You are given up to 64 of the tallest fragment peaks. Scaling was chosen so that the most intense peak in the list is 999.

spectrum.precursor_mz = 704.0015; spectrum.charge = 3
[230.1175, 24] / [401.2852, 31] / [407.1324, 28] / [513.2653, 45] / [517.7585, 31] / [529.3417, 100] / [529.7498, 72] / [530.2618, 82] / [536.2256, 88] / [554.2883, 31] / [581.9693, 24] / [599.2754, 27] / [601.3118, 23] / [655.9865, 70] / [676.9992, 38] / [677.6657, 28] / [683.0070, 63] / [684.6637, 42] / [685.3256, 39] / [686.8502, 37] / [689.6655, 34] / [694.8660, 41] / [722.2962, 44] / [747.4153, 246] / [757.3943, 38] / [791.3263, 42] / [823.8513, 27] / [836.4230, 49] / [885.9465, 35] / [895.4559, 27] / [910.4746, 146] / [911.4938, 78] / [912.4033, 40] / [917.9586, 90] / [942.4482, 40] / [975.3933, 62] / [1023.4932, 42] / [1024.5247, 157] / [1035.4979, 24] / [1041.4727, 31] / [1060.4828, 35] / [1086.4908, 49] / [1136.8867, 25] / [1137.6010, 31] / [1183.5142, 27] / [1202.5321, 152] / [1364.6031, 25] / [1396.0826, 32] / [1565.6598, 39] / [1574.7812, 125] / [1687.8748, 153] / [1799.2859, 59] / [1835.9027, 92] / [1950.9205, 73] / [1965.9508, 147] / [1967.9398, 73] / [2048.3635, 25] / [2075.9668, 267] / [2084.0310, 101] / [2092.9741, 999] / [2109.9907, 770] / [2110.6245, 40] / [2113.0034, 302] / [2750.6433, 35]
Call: GSMM[Oxidation]LWHNLNYW[Dioxidation]QLLR
Reliability: good, 90%
Mods: oxidation on M4 and dioxidation on W12
Explained intensity: 40%
Bonds covered: 11 of 15
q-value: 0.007
Organism: Mus musculus
Observed mass: 2108.983 Da
Interpreted peaks: 401.2852 y3, 529.3417 y4, 536.2256 b5, 655.9865 y14 3+, 694.8660 y10 2+, 722.2962 b6, 747.4153 y5, 791.3263 b12 2+, 910.4746 y6, 917.9586 y13 2+, 1024.5247 y7, 1086.4908 b9, 1137.6010 y8, 1183.5142 b10-NH3, 1574.7812 y11, 1687.8748 y12, 1965.9508 y14, 2109.9907 p

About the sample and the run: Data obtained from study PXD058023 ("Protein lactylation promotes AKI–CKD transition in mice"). Source organism: Mus musculus. Experimental condition: material: kidney. Enzyme used for proteolysis: trypsin. Spectra from timsTOF Pro. Peaks come from MaxQuant's processed lists, in which most multiply charged fragments are given as 1+.